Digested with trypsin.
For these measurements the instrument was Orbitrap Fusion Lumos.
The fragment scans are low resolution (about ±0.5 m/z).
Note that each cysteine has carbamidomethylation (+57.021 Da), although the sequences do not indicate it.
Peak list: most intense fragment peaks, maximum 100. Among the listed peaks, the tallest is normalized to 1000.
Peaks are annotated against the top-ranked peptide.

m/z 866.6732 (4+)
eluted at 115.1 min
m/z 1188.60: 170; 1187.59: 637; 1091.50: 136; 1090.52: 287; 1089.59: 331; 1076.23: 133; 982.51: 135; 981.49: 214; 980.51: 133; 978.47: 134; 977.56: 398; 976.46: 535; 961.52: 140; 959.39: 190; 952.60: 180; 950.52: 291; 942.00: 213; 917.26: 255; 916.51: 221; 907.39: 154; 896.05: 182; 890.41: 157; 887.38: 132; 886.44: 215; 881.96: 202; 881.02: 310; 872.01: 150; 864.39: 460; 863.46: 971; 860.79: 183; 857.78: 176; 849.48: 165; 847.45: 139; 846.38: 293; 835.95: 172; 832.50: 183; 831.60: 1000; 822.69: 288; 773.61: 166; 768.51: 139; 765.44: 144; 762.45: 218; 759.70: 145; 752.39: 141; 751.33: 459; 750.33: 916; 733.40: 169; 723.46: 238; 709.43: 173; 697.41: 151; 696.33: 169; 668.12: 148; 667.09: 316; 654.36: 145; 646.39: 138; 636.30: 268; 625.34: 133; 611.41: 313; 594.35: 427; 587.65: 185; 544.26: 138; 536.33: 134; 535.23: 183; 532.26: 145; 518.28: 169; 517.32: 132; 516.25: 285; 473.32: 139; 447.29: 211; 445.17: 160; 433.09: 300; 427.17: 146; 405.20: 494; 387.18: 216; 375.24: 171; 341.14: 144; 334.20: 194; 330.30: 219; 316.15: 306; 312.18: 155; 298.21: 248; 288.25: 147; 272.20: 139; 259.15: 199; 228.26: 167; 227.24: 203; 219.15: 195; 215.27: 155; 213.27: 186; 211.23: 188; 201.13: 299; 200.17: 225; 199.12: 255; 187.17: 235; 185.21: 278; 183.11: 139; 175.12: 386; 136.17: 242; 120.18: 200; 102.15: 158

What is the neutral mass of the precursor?
3462.664 Da. Working: subtract the proton mass 1.00728 from the m/z, then multiply by 4.

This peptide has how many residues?
A total of 31 residues.

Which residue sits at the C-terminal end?
R = arginine.

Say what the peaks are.
ion	m/z
y1 +R	175.12
y2 +I	288.25
y3 +S	375.24
y4 +C	535.23
y5 +T	636.30
y6 +N	750.33
y7 +L	863.46
y8 +L	976.46
y9 +L	1089.59
b2 +M[Oxidation]A	219.15
b12^2	667.09
b13^2 +L	723.46
b15^2 +TD	831.60
b16^2 +V	881.02
b17^2 +A	916.51
y7-NH3	846.38
b3-H2O	316.15
a5	532.26
y17^2 or y8-NH3	959.39
Imm-Y	136.17
y6+i	751.33
y7+i	864.39
y8+i	977.56
y9+i	1090.52

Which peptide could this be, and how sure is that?
M[Oxidation]ADLLDATHGYQLTDVAEEADVLLLNTCSIR
Confidence: 99%
Lower-ranked matches: none found

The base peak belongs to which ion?
m/z 831.60 represents b15^2, namely the first 15 residues (MADLLDATHGYQLTD), charge 2+.